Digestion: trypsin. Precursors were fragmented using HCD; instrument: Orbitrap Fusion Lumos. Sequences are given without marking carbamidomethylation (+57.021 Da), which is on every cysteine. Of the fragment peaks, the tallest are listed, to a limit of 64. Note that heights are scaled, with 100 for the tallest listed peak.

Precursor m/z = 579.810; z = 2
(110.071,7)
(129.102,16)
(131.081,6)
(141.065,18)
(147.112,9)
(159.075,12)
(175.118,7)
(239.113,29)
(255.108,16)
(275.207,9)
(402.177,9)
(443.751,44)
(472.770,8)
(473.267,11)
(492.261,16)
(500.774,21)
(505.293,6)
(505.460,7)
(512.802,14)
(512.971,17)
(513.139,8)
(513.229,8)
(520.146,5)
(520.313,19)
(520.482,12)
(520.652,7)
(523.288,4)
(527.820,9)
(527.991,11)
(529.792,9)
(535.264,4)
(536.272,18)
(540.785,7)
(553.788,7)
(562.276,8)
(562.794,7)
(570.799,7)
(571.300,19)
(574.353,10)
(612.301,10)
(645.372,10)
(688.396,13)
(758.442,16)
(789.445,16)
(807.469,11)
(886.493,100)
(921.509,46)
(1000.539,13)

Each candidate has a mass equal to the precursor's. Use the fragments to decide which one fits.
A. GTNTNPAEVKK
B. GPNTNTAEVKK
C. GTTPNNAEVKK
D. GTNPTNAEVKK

The answer is D, GTNPTNAEVKK. b and y ions matched: 8 for A, 4 for B, 7 for C and 10 for D.

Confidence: 99%
Annotation: {"129.102": "y1-H2O", "131.081": "a2", "141.065": "b2-H2O", "147.112": "y1", "159.075": "b2", "255.108": "b3-H2O", "275.207": "y2", "443.751": "y8 2+", "492.261": "y9-NH3 2+", "500.774": "y9 2+", "513.229": "internal PTNAE", "570.799": "p-H2O 2+", "574.353": "y5", "688.396": "y6", "789.445": "y7", "886.493": "y8", "1000.539": "y9"}